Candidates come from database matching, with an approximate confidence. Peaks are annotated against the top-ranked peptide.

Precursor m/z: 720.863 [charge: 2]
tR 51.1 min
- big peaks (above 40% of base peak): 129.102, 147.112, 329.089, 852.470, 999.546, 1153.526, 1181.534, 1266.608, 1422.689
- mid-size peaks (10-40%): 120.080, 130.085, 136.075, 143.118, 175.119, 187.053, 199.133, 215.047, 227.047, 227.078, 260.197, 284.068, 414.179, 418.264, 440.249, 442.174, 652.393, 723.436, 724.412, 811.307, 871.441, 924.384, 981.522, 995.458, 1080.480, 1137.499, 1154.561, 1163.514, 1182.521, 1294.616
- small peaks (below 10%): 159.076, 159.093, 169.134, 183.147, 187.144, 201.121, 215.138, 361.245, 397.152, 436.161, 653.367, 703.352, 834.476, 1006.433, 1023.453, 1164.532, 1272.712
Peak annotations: y1 +K = 147.11, y2 +L = 260.20, y3 +T = 361.25, y4 +G = 418.26, b8 = 1023.45, b9 +G = 1080.48, b10 +T = 1181.53, b11 +L = 1294.62, y1-H2O = 129.10, y1-NH3 = 130.09, b8-NH3 = 1006.43, b10-H2O = 1163.51, a8 = 995.46, a10 = 1153.53, a11 = 1266.61
Possible sequences:
1. M(ox)TEQM(ox)TLRGTLK (0.70)

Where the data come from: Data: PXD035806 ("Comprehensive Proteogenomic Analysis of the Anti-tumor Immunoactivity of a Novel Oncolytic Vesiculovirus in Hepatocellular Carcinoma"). Organism of origin: Mus musculus. Experimental condition: extract: FFPE tissue, SDS lysis, FASP trypsin digestion. The digest was prepared with trypsin. The data come from Orbitrap Exploris 480.